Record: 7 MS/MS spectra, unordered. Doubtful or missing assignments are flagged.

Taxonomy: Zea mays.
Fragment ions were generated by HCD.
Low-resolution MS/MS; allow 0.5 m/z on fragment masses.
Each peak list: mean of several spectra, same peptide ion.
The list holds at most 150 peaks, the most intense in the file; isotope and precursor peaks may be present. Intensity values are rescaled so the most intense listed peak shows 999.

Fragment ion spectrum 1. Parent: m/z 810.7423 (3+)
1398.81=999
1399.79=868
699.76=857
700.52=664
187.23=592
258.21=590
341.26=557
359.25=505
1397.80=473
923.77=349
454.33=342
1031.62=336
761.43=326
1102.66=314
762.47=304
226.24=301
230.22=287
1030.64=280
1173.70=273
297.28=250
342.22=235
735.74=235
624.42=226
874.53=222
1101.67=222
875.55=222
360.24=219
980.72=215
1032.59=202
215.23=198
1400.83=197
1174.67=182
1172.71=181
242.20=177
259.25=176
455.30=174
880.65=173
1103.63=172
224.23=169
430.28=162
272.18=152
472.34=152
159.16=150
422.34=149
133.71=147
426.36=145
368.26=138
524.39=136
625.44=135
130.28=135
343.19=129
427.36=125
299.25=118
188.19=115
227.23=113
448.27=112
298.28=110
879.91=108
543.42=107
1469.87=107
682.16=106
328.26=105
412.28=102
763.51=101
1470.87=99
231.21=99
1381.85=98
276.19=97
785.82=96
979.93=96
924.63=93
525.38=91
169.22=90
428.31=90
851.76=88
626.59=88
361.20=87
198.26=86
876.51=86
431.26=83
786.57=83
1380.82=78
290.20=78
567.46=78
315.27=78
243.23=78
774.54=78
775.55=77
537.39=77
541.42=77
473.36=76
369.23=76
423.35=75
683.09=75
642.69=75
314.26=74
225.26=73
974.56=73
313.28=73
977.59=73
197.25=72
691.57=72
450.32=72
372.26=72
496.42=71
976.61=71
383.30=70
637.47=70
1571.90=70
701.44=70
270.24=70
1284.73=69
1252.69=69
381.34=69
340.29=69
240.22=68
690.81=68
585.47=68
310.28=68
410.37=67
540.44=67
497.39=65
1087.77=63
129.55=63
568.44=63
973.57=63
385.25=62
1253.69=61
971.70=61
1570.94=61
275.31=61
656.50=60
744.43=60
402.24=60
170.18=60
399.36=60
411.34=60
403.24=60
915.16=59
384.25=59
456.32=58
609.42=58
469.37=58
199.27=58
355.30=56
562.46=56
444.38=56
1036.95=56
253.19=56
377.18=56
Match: AWTILSGMTAPQAAGVIHSDFQ[+0.9840]K (80%); AWTILSGMTAPQ[+0.9840]AAGVIHSDFQK (20%)
Positional isomers that this scan does not fully resolve.
Assigned peaks under the best match: 1398.81 y13, 699.76 y13++, 258.21 b2, 341.26 b3-H2O, 359.25 b3, 923.77 y18++, 454.33 b4-H2O, 1031.62 y9, 1102.66 y10, 762.47 y6, 230.22 a2, 1173.70 y11, 735.74 y14++, 875.55 y7, 1174.67 y11 isotope, 1103.63 y10 isotope, 472.34 b4, 159.16 imm. W, 524.39 y15+++, 879.91 y17++, 1469.87 y14, 763.51 y6 isotope, 1470.87 y14 isotope, 276.19 y2, 851.76 y16++, 876.51 y7 isotope, 1380.82 y13-H2O, 567.46 b5-H2O, 974.56 y8, 313.28 y5++, 1571.90 y15 isotope, 1284.73 y12-NH3, 240.22 b2-H2O, 585.47 b5, 1570.94 y15, 744.43 y6-H2O, 444.38 a4

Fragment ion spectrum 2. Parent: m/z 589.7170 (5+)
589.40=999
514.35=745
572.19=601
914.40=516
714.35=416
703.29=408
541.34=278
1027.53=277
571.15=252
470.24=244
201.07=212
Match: ALNEHHVLLEGTLLKPNM[+15.9949]VTPGSDSKK (60%)
Assigned peaks: 514.35 b9++ or b14+++, 914.40 b8, 714.35 b13++, 703.29 y13++, 1027.53 b9

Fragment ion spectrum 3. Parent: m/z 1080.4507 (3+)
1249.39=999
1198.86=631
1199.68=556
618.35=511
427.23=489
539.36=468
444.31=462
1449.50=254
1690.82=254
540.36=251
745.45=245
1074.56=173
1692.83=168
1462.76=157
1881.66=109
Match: DNLTLWTSDMQEDGGDEMRDANKPDEEQ (60%)
Assigned peaks: 1249.39 y22++, 1198.86 y21++, 427.23 b4-NH3, 539.36 b5-H2O, 444.31 b4, 1449.50 y25++, 1690.82 y15, 745.45 y6, 1074.56 p-H2O+++

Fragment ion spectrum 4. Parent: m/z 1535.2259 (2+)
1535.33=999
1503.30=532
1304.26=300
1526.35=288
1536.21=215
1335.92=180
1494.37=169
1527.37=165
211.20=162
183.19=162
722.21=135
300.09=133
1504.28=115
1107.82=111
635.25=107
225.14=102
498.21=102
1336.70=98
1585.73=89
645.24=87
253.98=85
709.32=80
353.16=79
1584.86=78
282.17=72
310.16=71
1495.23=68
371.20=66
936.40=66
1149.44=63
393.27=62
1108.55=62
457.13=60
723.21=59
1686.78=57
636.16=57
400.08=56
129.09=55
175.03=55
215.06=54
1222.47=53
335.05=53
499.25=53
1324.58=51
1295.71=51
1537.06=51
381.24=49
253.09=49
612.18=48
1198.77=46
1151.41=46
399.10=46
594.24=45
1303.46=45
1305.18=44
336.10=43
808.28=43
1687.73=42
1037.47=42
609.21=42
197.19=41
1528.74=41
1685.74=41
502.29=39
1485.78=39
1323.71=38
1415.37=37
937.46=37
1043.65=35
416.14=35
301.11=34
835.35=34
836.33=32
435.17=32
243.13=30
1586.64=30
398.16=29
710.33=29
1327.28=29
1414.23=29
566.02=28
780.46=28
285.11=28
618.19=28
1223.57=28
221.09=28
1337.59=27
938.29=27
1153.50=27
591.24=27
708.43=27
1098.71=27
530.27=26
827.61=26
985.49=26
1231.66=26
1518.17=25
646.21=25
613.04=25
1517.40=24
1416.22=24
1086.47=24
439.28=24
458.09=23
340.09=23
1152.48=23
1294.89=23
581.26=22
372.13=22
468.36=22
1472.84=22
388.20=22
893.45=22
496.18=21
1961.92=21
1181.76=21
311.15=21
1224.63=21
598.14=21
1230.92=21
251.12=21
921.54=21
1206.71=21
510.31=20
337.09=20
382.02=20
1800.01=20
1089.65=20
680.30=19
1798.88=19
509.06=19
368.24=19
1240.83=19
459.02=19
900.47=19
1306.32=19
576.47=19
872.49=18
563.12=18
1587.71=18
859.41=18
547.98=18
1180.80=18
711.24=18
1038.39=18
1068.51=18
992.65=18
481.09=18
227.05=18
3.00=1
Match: ELGVPIVM[+15.9949]HDYLTGGFTAN[+0.9840]TTLSHYC[+57.0215]R (99%)
Modifications: oxidation on M8, deamidation on N19 and carbamidomethylation on C26; Bonds covered: 22 of 26
Assigned peaks: 1526.35 p-H2O++, 1335.92 y23++, 722.21 y5, 300.09 b3, 635.25 y4, 225.14 b2-H2O, 498.21 y3, 1585.73 y14, 282.17 b3-H2O, 371.20 a4, 936.40 y7, 723.21 y5 isotope, 1686.78 y15, 636.16 y4 isotope, 175.03 y1, 215.06 a2, 335.05 y2, 1324.58 y11, 381.24 b4-H2O, 399.10 b4, 1687.73 y15 isotope, 1037.47 y8, 609.21 b6, 1528.74 y13, 937.46 y7 isotope, 835.35 y6, 243.13 b2, 1586.64 y14 isotope, 1414.23 y25++, 618.19 y4-NH3, 1223.57 y10, 591.24 b6-H2O, 708.43 b7, 1152.48 y9, 581.26 a6, 468.36 a5, 496.18 b5, 1224.63 y10 isotope, 1089.65 b10-H2O, 900.47 y16++, 1038.39 y8 isotope, 992.65 b9, 481.09 y3-NH3

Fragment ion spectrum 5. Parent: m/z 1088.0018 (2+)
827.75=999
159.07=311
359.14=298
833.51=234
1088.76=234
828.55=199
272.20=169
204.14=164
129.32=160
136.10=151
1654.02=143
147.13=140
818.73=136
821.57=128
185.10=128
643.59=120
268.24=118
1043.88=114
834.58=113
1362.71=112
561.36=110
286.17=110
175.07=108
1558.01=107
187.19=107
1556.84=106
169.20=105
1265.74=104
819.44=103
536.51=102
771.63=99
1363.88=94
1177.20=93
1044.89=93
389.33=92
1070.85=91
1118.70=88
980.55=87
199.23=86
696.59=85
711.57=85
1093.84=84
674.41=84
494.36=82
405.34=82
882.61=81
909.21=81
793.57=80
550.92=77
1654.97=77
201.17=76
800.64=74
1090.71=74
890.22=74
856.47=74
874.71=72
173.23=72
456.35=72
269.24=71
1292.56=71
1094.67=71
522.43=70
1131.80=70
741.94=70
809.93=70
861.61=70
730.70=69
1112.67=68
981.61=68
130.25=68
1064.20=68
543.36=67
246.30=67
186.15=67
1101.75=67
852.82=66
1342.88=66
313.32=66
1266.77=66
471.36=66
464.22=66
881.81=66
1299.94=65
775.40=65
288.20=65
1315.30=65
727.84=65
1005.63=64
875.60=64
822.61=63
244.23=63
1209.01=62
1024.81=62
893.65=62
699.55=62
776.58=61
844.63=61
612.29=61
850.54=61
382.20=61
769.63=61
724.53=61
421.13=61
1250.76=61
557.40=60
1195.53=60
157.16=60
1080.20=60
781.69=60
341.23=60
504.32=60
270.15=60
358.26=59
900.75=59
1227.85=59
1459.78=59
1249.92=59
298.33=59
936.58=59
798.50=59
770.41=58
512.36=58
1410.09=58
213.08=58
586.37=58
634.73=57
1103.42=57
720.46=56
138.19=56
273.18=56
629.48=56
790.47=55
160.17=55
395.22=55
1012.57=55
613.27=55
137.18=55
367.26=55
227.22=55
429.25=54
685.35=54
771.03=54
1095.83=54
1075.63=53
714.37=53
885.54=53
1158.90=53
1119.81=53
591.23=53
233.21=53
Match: DGWYPPGHGDIFPSLMNSGK (99%)
Modifications: none; Bonds covered: 10 of 19
Assigned peaks: 827.75 y16++, 159.07 imm. W, 359.14 b3, 833.51 y8, 204.14 y2, 136.10 imm. Y, 147.13 y1, 834.58 y8 isotope, 1558.01 y15 isotope, 187.19 y2-NH3, 1556.84 y15, 1265.74 y12, 980.55 y9, 405.34 y4, 909.21 y17++, 981.61 y9 isotope, 1266.77 y12 isotope, 1195.53 b11, 341.23 b3-H2O, 1459.78 y14, 1075.63 y10-H2O, 591.23 a5

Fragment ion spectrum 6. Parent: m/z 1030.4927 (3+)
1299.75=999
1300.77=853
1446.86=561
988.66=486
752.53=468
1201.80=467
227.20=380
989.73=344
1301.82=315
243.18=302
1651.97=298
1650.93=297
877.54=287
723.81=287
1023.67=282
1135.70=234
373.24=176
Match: ATIAN[+0.9840]MSPEYGATMGFFPVDHVTLDYLK (60%)
Assigned peaks: 1299.75 y11, 1300.77 y11 isotope, 1446.86 y12, 988.66 y8, 752.53 y6, 989.73 y8 isotope, 1651.97 y14 isotope, 1650.93 y14, 723.81 y12++

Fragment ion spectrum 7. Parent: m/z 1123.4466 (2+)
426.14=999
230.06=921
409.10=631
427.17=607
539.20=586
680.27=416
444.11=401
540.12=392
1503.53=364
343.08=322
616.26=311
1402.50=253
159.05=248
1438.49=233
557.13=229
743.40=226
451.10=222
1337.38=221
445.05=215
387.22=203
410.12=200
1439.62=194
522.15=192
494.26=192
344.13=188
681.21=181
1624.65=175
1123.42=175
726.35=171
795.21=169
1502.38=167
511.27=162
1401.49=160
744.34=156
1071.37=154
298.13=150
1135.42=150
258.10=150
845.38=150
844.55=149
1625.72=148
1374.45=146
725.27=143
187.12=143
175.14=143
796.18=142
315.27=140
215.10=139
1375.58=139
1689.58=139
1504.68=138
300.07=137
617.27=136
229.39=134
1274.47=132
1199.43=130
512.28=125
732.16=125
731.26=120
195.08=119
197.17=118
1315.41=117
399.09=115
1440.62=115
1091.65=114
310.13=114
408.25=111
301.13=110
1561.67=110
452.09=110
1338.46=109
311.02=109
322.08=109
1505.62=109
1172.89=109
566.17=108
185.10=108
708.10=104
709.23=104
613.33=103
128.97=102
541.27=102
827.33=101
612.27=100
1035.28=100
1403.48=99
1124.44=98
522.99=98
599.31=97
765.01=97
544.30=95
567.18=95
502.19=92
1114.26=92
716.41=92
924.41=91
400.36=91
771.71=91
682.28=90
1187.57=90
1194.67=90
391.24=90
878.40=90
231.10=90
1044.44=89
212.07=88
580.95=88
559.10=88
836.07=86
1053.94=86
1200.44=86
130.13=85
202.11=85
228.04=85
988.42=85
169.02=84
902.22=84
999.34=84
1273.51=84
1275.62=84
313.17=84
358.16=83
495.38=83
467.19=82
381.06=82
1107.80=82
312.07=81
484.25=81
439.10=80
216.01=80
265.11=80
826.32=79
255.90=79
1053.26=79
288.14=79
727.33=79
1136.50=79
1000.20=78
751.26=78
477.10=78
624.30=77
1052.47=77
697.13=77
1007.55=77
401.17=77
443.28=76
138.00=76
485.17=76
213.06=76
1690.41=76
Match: DNLTLWTSDM[+15.9949]Q[+0.9840]EDGGDEM[+15.9949]R (99%)
Modifications: oxidation on M10, deamidation on Q11 and oxidation on M18; Bonds covered: 16 of 18
Assigned peaks: 426.14 b4-H2O, 230.06 b2, 539.20 b5-H2O, 680.27 y6, 444.11 b4, 1503.53 y13, 343.08 b3, 1402.50 y12, 159.05 imm. W, 557.13 b5, 743.40 b6, 451.10 y3, 681.21 y6 isotope, 726.35 b6-NH3, 795.21 y7, 845.38 y14++, 844.55 b7, 725.27 b6-H2O, 175.14 y1, 1689.58 y14, 1504.68 y13 isotope, 1315.41 y11, 322.08 y2, 566.17 y4, 827.33 b7-NH3, 1403.48 y12 isotope, 924.41 y8, 212.07 b2-H2O, 1200.44 y10, 202.11 a2, 826.32 b7-H2O, 1053.26 y9, 727.33 b6-NH3 isotope, 1690.41 y14 isotope